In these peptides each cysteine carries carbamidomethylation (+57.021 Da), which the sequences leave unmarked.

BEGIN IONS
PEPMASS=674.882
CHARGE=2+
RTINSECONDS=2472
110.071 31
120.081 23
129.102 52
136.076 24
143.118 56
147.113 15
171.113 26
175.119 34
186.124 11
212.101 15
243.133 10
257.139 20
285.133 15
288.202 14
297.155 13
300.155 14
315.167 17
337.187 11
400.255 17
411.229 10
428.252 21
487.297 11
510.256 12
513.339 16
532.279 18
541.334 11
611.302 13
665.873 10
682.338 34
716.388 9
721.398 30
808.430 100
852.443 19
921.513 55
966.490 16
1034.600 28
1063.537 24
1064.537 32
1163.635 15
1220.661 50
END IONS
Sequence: KGELLSSFAQLR
Estimated confidence: almost certain, 99%
Stretches of unproven order: S7-F8, A9-Q10
Peak annotations:
m/z 120.081: imm F
m/z 175.119: y_1
m/z 186.124: b_2
m/z 243.133: internal-EL
m/z 288.202: y_2
m/z 297.155: b_3-18
m/z 300.155: internal-GEL
m/z 315.167: b_3
m/z 400.255: a_4
m/z 428.252: b_4
m/z 487.297: y_4
m/z 513.339: a_5
m/z 541.334: b_5
m/z 665.873: precursor-18(2+)
m/z 721.398: y_6
m/z 808.430: y_7
m/z 921.513: y_8
m/z 1034.600: y_9
m/z 1163.635: y_10
m/z 1220.661: y_11

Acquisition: The protein sample was treated with trypsin for digestion. Fragmentation: HCD; instrument: Q Exactive.